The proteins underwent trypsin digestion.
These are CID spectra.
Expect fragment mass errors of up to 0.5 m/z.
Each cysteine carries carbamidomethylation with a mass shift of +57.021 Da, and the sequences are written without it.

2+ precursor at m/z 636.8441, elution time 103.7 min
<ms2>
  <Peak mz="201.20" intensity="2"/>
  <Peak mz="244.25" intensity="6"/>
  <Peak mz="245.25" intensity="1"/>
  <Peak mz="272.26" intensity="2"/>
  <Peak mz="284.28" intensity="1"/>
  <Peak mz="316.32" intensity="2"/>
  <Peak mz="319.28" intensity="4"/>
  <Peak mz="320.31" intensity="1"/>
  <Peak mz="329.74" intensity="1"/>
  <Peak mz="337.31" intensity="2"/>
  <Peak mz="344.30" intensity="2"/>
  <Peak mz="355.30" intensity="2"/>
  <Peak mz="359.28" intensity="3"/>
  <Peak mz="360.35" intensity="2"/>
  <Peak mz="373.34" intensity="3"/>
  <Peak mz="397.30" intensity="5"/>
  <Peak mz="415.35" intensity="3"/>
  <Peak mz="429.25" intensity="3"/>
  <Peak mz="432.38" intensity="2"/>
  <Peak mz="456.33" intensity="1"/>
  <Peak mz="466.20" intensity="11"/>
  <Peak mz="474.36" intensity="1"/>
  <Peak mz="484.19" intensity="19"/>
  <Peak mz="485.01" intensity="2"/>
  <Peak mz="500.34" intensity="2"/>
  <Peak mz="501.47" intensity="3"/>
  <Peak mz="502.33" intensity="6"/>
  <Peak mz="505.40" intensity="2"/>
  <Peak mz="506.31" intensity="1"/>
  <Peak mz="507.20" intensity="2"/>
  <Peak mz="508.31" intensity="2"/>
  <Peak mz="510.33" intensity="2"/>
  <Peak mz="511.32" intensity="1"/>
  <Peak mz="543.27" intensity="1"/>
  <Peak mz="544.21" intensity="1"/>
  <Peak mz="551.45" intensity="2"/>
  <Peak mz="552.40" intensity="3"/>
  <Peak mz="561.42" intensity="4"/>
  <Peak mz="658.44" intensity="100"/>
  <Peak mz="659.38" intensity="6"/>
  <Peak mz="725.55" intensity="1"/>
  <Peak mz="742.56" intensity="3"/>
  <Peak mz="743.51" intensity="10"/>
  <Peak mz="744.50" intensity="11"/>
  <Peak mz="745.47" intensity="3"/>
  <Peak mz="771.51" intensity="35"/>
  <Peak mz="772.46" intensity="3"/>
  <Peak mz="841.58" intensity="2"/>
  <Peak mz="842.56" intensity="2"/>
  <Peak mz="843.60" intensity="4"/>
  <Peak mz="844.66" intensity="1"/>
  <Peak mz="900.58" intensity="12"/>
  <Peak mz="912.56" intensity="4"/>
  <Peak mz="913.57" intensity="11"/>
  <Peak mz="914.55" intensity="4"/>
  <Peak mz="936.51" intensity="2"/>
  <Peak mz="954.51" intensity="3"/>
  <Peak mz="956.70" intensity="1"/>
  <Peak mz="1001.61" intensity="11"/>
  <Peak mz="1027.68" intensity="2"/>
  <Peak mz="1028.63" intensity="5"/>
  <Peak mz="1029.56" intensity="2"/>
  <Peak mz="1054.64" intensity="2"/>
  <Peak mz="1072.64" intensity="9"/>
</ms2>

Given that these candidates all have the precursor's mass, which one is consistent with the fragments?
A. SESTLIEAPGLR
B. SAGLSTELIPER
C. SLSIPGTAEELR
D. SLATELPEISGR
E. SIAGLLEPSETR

D. Series b and y, matched ions: 1 for A, 1 for B, 3 for C, 16 for D and 6 for E.

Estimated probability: 99%
Interpreted peaks:
- 319.28: y3 +SGR
- 432.38: y4 +I
- 561.42: y5 +E
- 658.44: y6 +P
- 771.51: y7 +L
- 900.58: y8 +E
- 1001.61: y9 +T
- 501.47: y9++
- 1072.64: y10 +A
- 373.34: b4
- 502.33: b5 +E
- 954.51: b9
- 415.35: y4-NH3
- 1054.64: y10-H2O
- 484.19: b5-H2O
- 244.25: a3
- 485.01: b5-H2O isotope
- 659.38: y6 isotope
- 772.46: y7 isotope